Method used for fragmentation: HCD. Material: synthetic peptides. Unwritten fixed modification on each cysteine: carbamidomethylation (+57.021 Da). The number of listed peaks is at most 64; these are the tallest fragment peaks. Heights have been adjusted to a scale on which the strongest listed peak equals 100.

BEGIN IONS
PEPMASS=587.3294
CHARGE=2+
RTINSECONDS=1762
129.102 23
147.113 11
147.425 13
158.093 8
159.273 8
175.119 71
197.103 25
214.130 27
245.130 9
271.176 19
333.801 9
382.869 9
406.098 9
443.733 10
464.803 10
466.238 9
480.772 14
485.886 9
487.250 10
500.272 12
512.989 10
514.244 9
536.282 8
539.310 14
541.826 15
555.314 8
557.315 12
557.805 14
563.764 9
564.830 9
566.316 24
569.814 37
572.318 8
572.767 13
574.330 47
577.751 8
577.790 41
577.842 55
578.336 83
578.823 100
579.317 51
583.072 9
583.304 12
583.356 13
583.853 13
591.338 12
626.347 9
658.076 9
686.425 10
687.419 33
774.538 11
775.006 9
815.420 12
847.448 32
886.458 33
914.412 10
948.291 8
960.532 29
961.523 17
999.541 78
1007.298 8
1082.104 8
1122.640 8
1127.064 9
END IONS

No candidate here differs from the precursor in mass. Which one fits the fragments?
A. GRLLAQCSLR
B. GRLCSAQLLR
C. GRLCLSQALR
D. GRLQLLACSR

Choice C, GRLCLSQALR. Number of matched b and y ions: 9 for A, 11 for B, 13 for C and 7 for D.

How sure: secure
Peak annotations: precursor-NH3++ = 578.82, b9 = 999.54, y1 = 175.12, y5 = 574.33, b8 = 886.46, y6 = 687.42, y7 = 847.45, y8 = 960.53, b2 = 214.13, b2-NH3 = 197.10, y2-NH3 = 271.18, y8++ = 480.77, b5-NH3 = 583.30, b7 = 815.42, b9++ = 500.27, b8++ = 443.73, b4 = 487.25, y1-NH3 = 158.09